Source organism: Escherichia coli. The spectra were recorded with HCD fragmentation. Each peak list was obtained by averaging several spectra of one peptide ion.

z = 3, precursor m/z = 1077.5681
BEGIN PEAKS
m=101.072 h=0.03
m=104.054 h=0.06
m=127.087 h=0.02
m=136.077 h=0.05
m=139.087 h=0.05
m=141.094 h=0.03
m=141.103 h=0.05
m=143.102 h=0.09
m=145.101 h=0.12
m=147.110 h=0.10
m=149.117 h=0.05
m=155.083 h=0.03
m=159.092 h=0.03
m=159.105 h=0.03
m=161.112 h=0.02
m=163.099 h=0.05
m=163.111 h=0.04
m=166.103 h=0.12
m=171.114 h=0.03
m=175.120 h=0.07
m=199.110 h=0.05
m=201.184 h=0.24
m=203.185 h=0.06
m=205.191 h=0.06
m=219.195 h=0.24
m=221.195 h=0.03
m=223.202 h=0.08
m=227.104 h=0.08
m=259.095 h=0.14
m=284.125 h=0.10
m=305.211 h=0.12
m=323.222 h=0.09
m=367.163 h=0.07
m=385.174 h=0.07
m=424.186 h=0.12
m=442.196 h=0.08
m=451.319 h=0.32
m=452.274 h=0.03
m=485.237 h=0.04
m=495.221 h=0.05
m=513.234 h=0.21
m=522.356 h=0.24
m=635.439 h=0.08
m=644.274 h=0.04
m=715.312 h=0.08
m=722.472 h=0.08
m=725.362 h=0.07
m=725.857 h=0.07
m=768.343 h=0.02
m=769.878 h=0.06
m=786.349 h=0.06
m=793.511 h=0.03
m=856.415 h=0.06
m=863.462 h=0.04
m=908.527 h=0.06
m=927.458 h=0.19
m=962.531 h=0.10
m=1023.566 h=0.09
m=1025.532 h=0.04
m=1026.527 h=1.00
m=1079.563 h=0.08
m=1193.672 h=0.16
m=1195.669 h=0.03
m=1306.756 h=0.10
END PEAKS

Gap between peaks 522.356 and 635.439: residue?
Difference 113.083, in line with leucine or isoleucine (L/I) (residue mass 113.084).

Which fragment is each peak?
ion	m/z
y1 +K(itraq8)	451.319
y2 +A	522.356
y3 +I	635.439
y4 +S	722.472
y5 +A	793.511
y7 +DD	1023.566
y9 +GL	1193.672
y10 +I	1306.756
b4	856.415
b5 +A	927.458
b6 +V	1026.527
b5-CH4SO	863.462
b6-CH4SO	962.531
int(AV)	171.114
int(PE-CO)	199.110
int(PE)	227.104
int(PEG)	284.125
int(PEGT)	385.174
int(PEGTG)	442.196
int(PEGTGA)	513.234
imm Q	101.072
imm M	104.054
intact tag	305.211

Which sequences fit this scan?
(itraq8)-FM(ox)QEAVPEGTGAMAAIIGLDDASIAK(itraq8) (near certain)

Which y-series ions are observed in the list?
y1, y2, y3, y4, y5, y7, y9 and y10.

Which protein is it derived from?
Malonyl CoA-acyl carrier protein transacylase (fabD, P0AAI9), residues 120 to 145.

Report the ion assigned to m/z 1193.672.
That's y9 at m/z 1193.672, in other words the last 9 residues (GLDDASIAK), charge 1+.

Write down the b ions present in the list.
b4, b5 and b6.